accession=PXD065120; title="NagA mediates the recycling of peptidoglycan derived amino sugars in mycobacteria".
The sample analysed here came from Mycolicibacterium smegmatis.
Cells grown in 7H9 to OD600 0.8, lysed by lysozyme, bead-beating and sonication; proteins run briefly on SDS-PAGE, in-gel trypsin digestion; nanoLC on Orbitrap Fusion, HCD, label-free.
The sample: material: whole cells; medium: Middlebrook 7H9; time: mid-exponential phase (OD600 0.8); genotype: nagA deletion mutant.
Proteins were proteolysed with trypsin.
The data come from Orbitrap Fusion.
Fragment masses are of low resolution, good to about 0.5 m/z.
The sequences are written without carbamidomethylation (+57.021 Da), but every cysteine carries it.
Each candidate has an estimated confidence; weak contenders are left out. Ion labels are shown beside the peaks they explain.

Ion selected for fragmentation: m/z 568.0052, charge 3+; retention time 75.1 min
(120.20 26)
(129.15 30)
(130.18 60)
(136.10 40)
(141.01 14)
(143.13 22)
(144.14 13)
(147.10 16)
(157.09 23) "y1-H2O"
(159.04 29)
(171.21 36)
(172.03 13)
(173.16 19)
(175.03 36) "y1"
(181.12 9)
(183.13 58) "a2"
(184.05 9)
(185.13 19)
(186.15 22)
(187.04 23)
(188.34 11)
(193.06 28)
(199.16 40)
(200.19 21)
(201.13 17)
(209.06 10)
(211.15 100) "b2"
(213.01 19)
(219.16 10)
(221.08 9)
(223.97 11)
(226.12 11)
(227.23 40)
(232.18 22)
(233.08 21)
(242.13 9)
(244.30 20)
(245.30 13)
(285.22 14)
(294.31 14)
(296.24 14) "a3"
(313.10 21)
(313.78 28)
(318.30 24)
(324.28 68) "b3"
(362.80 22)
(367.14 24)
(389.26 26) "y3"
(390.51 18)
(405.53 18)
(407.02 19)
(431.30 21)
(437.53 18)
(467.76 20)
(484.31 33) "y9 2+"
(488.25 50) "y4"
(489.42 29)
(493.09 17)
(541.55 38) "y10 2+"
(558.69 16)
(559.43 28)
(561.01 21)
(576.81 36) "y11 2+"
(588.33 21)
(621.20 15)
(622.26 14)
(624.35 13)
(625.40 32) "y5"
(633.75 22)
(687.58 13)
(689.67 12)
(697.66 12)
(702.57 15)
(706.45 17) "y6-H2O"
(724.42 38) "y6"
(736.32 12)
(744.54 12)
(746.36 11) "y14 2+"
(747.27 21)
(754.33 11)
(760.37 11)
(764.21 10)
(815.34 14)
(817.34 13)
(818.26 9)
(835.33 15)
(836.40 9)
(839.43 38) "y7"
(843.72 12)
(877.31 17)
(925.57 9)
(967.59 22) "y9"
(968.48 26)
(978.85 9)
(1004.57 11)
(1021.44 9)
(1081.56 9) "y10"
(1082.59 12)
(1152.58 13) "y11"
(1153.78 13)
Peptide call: LPLLLANGADVHVITR, secure, 99%
Modified residues: none
Elemental formula: C77H132N22O21
Calculated monoisotopic mass: 1700.9937 Da
Error: +0.0 ppm
Protein match: Multifunctional enzyme siroheme synthase Cysg (cysG, I7G8X9)
Residues: 30-45
Species: Mycolicibacterium smegmatis